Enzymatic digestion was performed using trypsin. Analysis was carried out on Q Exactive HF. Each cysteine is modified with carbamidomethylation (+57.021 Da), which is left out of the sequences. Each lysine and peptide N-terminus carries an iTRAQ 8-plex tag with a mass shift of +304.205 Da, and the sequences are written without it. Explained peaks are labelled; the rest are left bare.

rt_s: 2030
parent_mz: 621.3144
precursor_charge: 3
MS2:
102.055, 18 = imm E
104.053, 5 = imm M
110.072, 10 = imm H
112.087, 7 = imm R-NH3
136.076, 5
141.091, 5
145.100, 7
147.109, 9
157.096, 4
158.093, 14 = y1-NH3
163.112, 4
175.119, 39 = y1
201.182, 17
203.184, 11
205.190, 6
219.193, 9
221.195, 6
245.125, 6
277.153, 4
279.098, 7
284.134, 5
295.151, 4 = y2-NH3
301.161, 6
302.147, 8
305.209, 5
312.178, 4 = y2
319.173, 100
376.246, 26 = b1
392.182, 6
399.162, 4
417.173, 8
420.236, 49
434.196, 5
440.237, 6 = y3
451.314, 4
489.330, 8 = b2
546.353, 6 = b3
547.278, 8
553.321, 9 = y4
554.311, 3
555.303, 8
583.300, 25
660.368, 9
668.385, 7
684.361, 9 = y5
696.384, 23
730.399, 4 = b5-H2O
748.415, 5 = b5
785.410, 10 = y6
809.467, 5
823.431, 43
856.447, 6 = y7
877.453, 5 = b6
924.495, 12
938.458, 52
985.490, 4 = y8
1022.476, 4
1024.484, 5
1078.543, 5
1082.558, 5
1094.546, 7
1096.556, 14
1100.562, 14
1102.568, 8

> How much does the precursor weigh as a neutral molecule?
By the relation M = (m/z − 1.00728) × 3, M is 1860.921 Da.

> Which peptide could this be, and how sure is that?
ALGN[Deamidated]SEEATMLQHR
ID confidence: 95%

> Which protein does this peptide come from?
Utrophin (UTRN, A0A452DQU9), residues 2510 to 2523 (not unique: other genes encoding it, 10).

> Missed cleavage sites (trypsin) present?
Zero.